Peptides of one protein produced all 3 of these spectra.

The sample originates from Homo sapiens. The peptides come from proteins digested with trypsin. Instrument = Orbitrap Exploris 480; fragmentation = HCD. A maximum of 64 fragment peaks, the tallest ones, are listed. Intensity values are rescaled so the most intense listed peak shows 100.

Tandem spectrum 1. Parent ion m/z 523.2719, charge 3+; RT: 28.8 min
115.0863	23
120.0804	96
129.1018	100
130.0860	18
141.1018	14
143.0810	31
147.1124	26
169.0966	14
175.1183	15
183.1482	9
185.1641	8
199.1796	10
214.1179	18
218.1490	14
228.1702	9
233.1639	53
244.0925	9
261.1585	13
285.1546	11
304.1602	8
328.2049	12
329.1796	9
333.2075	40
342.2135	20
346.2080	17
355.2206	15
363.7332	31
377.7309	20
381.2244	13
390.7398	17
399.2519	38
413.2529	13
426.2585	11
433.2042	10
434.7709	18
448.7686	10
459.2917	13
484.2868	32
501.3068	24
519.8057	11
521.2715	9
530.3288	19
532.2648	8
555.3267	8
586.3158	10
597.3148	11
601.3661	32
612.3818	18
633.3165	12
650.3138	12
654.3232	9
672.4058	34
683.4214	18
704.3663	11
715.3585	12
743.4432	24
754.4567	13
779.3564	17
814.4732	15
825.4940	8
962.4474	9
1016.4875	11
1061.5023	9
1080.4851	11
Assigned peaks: 147.1124 = y1 +K; 521.2715 = y4 +NM[Oxidation]L; 650.3138 = y5 +E; 779.3564 = y6 +E; 1080.4851 = y9 +DSV; 654.3232 = y11^2 +VK; 261.1585 = b2 +FI; 129.1018 = y1-18; 130.0860 = y1-17; 715.3585 = y6-64; 1016.4875 = y9-64; 342.2135 = b3-18; 586.3158 = b5-17; 233.1639 = a2; 120.0804 = F immonium
Proposed sequence: FIVKDSVEENM[Oxidation]LK
Estimated confidence: near certain, 99%
Probably mixed in: LRVDKAAAAAAALQAK [z=3] - 218.1490 = y2; 346.2080 = y3; 459.2917 = y4; 484.2868 = b4; 530.3288 = y5; 601.3661 = y6; 612.3818 = b5; 683.4214 = b6; 754.4567 = b7; 814.4732 = y9; 825.4940 = b8

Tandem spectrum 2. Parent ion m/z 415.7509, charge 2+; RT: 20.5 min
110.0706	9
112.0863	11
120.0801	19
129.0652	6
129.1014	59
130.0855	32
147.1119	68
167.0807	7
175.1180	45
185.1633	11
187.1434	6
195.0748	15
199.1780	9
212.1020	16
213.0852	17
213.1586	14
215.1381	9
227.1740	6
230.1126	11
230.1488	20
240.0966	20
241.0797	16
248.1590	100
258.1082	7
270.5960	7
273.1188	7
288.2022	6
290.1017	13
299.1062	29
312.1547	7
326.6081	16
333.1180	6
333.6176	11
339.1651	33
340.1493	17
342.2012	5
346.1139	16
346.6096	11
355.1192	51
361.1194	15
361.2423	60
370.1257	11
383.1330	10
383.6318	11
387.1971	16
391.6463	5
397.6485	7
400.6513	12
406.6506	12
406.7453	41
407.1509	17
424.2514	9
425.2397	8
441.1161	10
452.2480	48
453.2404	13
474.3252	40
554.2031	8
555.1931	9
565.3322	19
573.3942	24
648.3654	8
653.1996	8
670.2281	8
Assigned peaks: 147.1119 = y1 +K; 248.1590 = y2 +T; 361.2423 = y3 +I; 474.3252 = y4 +I; 573.3942 = y5 +V; 258.1082 = b2 +QE; 129.1014 = y1-18; 130.0855 = y1-17; 230.1488 = y2-18; 240.0966 = b2-18; 241.0797 = b2-17; 339.1651 = b3-18; 340.1493 = b3-17; 452.2480 = b4-18; 565.3322 = b5-18; 230.1126 = a2; 406.7453 = parent-18^2; 185.1633 = int. VI-28; 187.1434 = int. IT-28; 199.1780 = int. II-28; 213.1586 = int. VI; 215.1381 = int. IT; 227.1740 = int. II; 342.2012 = int. EVI
Proposed sequence: QEVIITK
Estimated confidence: near certain, 99%

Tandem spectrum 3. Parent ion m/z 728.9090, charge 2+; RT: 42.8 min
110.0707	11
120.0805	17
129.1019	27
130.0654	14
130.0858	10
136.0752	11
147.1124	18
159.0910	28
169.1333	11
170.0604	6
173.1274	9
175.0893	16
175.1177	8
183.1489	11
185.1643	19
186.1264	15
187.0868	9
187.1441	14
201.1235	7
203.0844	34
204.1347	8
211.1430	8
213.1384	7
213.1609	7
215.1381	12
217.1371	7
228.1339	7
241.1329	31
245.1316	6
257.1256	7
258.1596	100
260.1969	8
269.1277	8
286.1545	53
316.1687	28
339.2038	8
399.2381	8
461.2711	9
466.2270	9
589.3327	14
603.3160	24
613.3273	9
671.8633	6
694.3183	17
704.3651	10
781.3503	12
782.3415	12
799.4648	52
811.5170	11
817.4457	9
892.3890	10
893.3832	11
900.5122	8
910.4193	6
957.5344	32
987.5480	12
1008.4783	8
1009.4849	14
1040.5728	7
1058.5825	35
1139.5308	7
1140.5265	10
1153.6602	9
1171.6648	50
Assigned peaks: 147.1124 = y1 +K; 260.1969 = y2 +L; 461.2711 = y4 +NS; 589.3327 = y5 +Q; 799.4648 = y7 +PI; 900.5122 = y8 +T; 957.5344 = y9 +G; 1058.5825 = y10 +T; 1171.6648 = y11 +L; 286.1545 = b2 +WV; 399.2381 = b3 +L; 129.1019 = y1-18; 130.0858 = y1-17; 1040.5728 = y10-18; 1153.6602 = y11-18; 258.1596 = a2; 173.1274 = int. SL-28; 183.1489 = int. PI-28; 185.1643 = int. VL-28; 187.1441 = int. LT-28; 201.1235 = int. SL; 211.1430 = int. PI; 213.1609 = int. VL; 215.1381 = int. LT; 339.2038 = int. PIQ; 159.0910 = W immonium
Proposed sequence: WVLTGTPIQNSLK
Estimated confidence: near certain, 99%
Probably mixed in: MAIMVQSPMFDGK [z=2] - 203.0844 = b2; 204.1347 = y2; 316.1687 = b3; 466.2270 = y4; 694.3183 = y6; 781.3503 = y7; 1008.4783 = y9

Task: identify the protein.
Helicase-like transcription factor (HLTF, Q14527).

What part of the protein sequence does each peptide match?
WVLTGTPIQNSLK (582-594), QEVIITK (953-959), FIVKDSVEENMLK (960-972).

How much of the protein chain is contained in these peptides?
3%, that is 33 of 1009 residues.